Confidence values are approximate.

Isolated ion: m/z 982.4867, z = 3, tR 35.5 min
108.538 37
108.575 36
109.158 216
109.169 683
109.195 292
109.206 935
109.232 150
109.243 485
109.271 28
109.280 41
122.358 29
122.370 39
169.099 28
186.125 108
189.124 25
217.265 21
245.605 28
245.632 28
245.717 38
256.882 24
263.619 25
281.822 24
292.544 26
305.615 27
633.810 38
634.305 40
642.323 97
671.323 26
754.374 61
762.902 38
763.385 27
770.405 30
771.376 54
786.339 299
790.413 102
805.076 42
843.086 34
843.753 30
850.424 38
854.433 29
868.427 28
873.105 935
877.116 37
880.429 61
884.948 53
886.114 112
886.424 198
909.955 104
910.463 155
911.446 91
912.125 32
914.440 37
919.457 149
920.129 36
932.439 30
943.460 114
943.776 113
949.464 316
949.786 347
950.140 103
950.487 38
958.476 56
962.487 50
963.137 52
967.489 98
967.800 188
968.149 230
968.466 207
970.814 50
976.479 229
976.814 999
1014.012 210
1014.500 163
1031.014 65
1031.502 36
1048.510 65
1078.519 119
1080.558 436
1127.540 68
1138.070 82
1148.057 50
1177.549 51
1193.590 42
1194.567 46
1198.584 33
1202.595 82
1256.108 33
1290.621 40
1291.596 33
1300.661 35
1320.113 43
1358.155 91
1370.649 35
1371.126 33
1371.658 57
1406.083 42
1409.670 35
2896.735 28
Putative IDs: {"NVDGREDVLERLQMLEEERTNETAV": "high"}
Mods: none
Elemental formula: C120H201N37O47S
Calculated mass: 2944.4196 Da
Intensity explained: 46%
Cleavages seen: 16 of 24
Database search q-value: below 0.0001
Protein: SEC-C motif-containing protein (SAMN02745219_03519, A0A1M6MT38)
Position in protein: 283-307
Neutral mass: 2944.438 Da
Order not shown by the fragments: N1-V2, G4-R5, L9-E10, L12-Q13, T20-T23, A24-V25
Explained peaks:
ion	m/z
a2	186.125
y2	189.124
b11-NH3++	633.810
y6	634.305
b11++	642.323
b6	671.323
b13-NH3++	754.374
b13++	762.902
b7	786.339
y7	790.413
y22+++	873.105
b15++	884.948
y15++	909.955
y15++ isotope	910.463
y23+++	911.446
y8	919.457
b16++	949.464
p-H2O+++	976.479
p-NH3+++	976.814
b17++	1014.012
y17++	1031.014
y9	1048.510
b18++	1078.519
y18++	1080.558
b10	1127.540
y19++	1138.070
b19-NH3++	1148.057
y10	1177.549
y20-H2O++	1193.590
b20-NH3++	1198.584
y20++	1202.595
y11	1290.621
y22-NH3++	1300.661
b22-NH3++	1320.113
y23-NH3++	1358.155
b23-NH3++	1370.649

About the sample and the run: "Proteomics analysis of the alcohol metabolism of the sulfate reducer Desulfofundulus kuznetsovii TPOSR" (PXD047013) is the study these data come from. The analysed material came from Desulfofundulus sp. TPOSR. Conditions of this sample: strain: TPOSR (DSM 110707); genome: GCF_011393055.1; material: cells; treatment: lactate (20 mM) as electron donor; time: mid-exponential phase. Digest: trypsin. MS/MS on Orbitrap Exploris 480, fragmentation by HCD.